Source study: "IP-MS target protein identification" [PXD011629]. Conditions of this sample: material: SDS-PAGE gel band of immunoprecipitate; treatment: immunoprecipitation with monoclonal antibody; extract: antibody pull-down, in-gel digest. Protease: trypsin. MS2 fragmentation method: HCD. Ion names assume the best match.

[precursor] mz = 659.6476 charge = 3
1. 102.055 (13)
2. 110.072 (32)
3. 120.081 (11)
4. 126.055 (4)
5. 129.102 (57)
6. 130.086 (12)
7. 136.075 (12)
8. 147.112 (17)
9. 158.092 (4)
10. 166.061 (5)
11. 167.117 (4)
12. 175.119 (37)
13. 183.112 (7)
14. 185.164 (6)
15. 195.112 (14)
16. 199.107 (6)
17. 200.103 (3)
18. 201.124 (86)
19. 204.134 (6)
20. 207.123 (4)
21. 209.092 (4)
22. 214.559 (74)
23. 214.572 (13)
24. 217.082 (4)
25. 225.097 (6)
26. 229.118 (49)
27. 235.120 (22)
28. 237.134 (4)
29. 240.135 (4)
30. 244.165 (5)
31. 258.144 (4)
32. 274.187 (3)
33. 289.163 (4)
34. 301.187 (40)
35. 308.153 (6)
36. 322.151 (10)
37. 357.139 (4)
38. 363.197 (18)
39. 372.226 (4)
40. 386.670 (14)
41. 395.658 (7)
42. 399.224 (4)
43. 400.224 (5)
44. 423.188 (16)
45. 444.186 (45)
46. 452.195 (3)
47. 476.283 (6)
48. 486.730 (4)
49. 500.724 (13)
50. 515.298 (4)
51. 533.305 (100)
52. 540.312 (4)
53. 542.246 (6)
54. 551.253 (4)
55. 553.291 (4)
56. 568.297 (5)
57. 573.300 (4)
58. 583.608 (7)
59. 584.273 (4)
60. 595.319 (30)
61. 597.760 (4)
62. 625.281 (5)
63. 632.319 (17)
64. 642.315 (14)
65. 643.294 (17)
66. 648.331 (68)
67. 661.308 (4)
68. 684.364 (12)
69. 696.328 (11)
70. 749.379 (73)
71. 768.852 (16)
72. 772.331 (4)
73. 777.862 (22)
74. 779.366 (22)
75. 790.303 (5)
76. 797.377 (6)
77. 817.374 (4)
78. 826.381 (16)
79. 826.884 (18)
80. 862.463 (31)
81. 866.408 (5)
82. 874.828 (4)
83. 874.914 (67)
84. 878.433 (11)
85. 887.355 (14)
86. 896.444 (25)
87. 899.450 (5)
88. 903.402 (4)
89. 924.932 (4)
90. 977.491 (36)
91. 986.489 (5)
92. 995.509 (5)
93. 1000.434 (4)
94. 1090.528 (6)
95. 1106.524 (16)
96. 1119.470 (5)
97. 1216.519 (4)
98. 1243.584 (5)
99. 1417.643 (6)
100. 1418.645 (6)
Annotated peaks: 175.119 is y(1)+ +R, 363.197 is y(3)+ +ST, 476.283 is y(4)+ +L, 533.305 is y(5)+ +G, 648.331 is y(6)+ +D, 749.379 is y(7)+ +T, 862.463 is y(8)+ +L, 977.491 is y(9)+ +D, 1106.524 is y(10)+ +E, 1243.584 is y(11)+ +H, 1417.643 is y(13)+ +SS, 777.862 is y(14)++ +H, 826.381 is y(15)++ +P, 874.914 is y(16)++ +P, 583.608 is y(16)+++, 229.118 is b(2)+ +VE, 500.724 is b(9)++, 158.092 is y(1)-NH3+, 515.298 is y(5)-H2O+, 768.852 is y(14)-H2O++, 817.374 is y(15)-H2O++, 866.408 is y(16)-NH3++, 201.124 is a(2)+, 167.117 is internal PP-CO, 195.112 is internal PP, 207.123 is internal PH-CO, 217.082 is internal TD, 225.097 is internal HS, 235.120 is internal PH, 240.135 is internal GLS-H2O, 258.144 is internal GLS, 322.151 is internal PHS, 643.294 is internal PPHSSH, 102.055 is imm E, 110.072 is imm H, 826.884 is y(15)++ M+1, 1418.645 is y(13)+ M+1
Possible peptides:
1. VEPPHSSHEDLTDGLSTR | 99%
Formula: C82H129N25O32; Calculated mass: 1975.9235 Da; Precursor error: -1.3 ppm; Intensity explained: 56%; Bonds covered: 14 of 17; Organism: Homo sapiens; Order taken from the database: V1-E2, S16-T17